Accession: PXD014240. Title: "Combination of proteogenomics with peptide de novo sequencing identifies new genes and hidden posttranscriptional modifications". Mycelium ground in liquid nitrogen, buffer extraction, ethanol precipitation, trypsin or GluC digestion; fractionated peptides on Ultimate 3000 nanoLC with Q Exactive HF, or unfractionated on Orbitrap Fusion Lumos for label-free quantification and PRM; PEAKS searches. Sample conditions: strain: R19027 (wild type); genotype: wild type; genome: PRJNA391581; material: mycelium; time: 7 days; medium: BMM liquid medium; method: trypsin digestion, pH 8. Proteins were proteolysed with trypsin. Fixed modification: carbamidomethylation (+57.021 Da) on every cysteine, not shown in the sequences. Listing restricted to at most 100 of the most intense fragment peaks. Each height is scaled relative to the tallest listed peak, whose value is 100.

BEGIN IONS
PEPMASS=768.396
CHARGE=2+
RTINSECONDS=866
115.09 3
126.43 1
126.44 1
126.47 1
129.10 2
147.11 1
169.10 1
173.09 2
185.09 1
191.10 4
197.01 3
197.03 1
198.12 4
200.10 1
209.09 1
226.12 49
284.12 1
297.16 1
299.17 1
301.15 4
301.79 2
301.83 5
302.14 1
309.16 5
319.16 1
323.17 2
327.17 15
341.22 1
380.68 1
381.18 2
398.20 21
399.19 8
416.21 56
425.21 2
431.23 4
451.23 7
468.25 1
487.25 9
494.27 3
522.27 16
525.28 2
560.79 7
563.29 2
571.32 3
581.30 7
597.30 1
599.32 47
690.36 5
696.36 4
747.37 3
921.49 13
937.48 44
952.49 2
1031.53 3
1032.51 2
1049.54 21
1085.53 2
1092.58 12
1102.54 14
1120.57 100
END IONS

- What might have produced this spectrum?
  KGGTSPAPPQQAPQTA, probability 0.99

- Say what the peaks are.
  b12: 1120.57
y4: 416.21
b3-NH3: 226.12
b7: 599.32
y9: 937.48
y4-H2O: 398.20
b11: 1049.54
int PPQQA: 522.27
b4-NH3: 327.17
a12: 1092.58
y5: 487.25
y4-NH3: 399.19
b7-H2O: 581.30
b12++: 560.79
int PPQQ: 451.23
b5: 431.23
b8: 696.36
y3-H2O: 301.15
y2: 191.10
a7: 571.32
b11-H2O: 1031.53
b11-NH3: 1032.51
int PQQA: 425.21
y2-H2O: 173.09
int PPQ: 323.17
b11++: 525.28
y6-H2O: 597.30
y3: 319.16
y3-NH3: 302.14
int SP: 185.09
int QAP: 297.16
b2-NH3: 169.10
int QA: 200.10

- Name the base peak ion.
  Assignment for m/z 1120.57: b12, i.e. the first 12 residues (KGGTSPAPPQQA), charge 1+.

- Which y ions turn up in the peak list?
  y2, y3, y4, y5 and y9.

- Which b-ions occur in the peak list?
  b5, b7, b8, b11 and b12.

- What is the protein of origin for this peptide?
  EF-hand domain-containing protein (SMACR_04280, A0A8S9A3X5), residues 22 to 37.